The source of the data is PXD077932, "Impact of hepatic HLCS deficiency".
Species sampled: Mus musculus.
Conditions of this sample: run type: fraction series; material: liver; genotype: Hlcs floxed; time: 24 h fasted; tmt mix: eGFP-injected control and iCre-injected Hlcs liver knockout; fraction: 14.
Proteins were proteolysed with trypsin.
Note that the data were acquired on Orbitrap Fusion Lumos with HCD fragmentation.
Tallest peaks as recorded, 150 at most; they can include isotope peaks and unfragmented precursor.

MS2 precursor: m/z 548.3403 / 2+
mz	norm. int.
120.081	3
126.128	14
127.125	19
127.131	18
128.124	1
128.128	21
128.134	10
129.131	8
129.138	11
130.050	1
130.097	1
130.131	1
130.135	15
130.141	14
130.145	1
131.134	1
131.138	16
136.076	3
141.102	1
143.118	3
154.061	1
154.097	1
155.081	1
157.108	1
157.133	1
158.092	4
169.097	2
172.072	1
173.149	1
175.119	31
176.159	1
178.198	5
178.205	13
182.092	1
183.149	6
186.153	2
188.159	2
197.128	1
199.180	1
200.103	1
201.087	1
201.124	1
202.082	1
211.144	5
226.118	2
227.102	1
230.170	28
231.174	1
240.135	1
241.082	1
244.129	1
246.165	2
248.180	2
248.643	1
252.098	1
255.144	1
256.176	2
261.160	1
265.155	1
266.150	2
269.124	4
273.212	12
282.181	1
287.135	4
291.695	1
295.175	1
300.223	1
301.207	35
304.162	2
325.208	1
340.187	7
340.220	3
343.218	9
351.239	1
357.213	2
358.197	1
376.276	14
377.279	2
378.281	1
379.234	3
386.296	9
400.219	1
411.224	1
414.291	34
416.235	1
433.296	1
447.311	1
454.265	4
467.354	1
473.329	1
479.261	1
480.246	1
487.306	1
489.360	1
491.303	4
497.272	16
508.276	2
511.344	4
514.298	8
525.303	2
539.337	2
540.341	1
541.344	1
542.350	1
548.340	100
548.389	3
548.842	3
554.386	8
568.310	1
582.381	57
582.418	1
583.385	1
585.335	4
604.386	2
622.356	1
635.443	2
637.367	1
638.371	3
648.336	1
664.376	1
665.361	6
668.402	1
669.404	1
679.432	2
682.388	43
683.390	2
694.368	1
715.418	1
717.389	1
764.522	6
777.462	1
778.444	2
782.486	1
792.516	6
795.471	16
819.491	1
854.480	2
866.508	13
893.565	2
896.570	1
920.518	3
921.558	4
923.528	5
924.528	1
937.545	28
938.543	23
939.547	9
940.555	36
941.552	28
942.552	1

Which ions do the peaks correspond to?
ion	m/z
y1	175.12
y2	304.16
y4	514.30
y5	585.34
y6	682.39
y7	795.47
b1	301.21
b2	414.29
b3	511.34
b4	582.38
b5	679.43
b6	792.52
b7	921.56
y1-H2O	157.11
y1-NH3	158.09
y2-NH3	287.14
y3-NH3	400.22
y4-NH3	497.27
y5-NH3	568.31
y6-H2O	664.38
y6-NH3	665.36
y7-H2O	777.46
y7-NH3	778.44
a1	273.21
a2	386.30
a4	554.39
a6	764.52
a7	893.57
p-H2O++	539.34
p++	548.34
int PA-CO	141.10
int PA	169.10
int LP-CO	183.15
int LP	211.14
int PAP	266.15
int LPA	282.18
int PIE	340.19
int LPAP	379.23
int APIE	411.22
int PAPIE	508.28
whole tag	230.17
reporter ion	126.13
reporter ion	127.13
reporter ion	127.13
reporter ion	128.12
reporter ion	128.13
reporter ion	128.13
reporter ion	129.13
reporter ion	129.14
reporter ion	130.13
reporter ion	130.14
reporter ion	130.14
reporter ion	130.15
reporter ion	131.13
reporter ion	131.14
whole tag iso1	231.17
p++ iso1	548.84
b4 iso1	583.39
y6 iso1	683.39

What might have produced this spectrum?
[TMT6plex]-ALPAPIER
Match probability: 99%

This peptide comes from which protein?
Ig gamma-3 chain C region (P03987), residues 209 to 216; it is shared, with other genes numbering 2.

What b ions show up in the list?
b1, b2, b3, b4, b5, b6 and b7.